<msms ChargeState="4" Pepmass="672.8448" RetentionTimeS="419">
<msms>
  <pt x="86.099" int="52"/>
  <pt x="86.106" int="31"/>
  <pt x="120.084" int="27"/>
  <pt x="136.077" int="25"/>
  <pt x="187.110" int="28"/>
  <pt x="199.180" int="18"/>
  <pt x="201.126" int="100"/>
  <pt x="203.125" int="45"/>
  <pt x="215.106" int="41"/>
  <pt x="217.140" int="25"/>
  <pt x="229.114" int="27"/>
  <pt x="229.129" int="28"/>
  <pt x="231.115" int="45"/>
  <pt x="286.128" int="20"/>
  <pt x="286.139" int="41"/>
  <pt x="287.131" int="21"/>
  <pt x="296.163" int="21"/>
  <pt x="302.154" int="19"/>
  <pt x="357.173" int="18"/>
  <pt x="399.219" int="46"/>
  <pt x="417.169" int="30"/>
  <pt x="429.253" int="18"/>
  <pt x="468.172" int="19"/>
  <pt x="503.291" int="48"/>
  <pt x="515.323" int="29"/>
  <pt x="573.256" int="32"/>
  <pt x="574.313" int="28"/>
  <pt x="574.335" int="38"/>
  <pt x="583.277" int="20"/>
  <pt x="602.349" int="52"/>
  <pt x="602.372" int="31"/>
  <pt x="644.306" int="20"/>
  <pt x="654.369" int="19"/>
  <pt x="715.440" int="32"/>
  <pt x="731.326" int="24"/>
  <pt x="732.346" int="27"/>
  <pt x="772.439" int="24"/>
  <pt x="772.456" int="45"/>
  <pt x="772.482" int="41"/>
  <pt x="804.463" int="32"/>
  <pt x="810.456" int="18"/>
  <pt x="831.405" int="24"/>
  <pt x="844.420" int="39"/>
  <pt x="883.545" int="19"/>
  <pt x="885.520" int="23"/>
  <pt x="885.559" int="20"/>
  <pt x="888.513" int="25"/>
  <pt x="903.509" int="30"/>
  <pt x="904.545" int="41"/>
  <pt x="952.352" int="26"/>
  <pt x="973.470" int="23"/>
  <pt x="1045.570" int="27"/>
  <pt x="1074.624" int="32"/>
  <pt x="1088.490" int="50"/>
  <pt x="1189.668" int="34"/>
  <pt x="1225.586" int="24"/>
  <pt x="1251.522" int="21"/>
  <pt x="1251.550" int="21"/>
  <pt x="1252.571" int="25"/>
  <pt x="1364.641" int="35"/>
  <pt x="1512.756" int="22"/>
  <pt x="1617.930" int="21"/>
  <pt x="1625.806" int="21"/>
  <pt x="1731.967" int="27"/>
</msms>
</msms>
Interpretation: MVVSVPATSANLGPGFDC[Carbamidomethyl]LGLSLNLR [very likely]
Elemental formula: C117H194N32O36S2 | Mass error: -10.2 ppm | Explained intensity: 16% | Backbone bonds with an ion: 7 of 25 | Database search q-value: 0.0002 | Residues whose order the peaks leave open: M1-V2, V3-D17, L23-R26
Marked peaks:
- y4, 515.323
- y5, 602.372
- y6, 715.440
- y7, 772.456
- y8, 885.559
- y9, 1045.570
- b2, 231.115
- b17-H2O, 1625.806
- L/I immonium, 86.099

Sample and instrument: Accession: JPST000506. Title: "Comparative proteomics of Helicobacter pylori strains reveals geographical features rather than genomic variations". The digesting enzyme was trypsin.